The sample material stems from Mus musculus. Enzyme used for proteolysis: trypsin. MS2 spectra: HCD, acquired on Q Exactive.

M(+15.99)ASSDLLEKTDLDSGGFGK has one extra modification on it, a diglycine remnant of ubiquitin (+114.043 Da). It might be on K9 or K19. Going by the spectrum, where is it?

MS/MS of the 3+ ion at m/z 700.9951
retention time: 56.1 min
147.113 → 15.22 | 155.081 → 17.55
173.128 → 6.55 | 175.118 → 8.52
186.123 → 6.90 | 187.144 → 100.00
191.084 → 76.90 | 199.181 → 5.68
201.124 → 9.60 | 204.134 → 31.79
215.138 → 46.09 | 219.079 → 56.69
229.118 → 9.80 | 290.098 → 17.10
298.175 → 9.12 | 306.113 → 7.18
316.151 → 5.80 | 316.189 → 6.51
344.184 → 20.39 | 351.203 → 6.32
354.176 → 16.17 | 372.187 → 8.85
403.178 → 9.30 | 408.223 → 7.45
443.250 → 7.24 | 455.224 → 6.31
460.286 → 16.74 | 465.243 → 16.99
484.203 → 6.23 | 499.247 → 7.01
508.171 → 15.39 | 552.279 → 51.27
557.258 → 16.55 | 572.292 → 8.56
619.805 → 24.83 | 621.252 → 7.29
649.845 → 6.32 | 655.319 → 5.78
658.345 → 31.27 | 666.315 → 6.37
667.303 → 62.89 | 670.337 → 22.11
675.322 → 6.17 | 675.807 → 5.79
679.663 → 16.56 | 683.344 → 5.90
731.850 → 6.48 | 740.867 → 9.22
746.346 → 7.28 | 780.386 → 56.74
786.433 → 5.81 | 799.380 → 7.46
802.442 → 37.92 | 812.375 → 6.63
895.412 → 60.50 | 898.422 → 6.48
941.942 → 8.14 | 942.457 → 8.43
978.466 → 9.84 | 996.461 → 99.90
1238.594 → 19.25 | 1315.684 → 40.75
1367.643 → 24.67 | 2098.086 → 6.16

Localization to K9 is in line with y(7) at 667.303, y(9) at 895.412 and y(10) at 996.461; localization to K19 is not. Answer: K9 (M(+15.99)ASSDLLEK(+114.04)TDLDSGGFGK).

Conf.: confident
Peak identities:
mz,ion
996.461,y(10)
191.084,a(2)
667.303,y(7)
895.412,y(9)
780.386,y(8)
219.079,b(2)
552.279,y(6)
204.134,y(2)
619.805,y(11)^2+
1367.643,y(12)
670.337,b(7)-CH4SO
1238.594,y(11)
155.081,b(2)-CH4SO
290.098,internal SSD
465.243,y(5)
679.663,precursor-CH4SO^3+
557.258,b(6)-CH4SO
354.176,internal EK(+114.04)-H2O
508.171,b(5)
147.113,y(1)
229.118,internal DL
201.124,internal DL-CO
403.178,internal SSDL
740.867,y(13)^2+
372.187,internal EK(+114.04)
941.942,y(17)^2+
799.380,b(8)-CH4SO
408.223,y(4)
621.252,b(6)
306.113,b(3)
186.123,y(2)-H2O
351.203,y(3)
675.322,y(12)-H2O^2+
316.151,internal SDL
675.807,y(12)-NH3^2+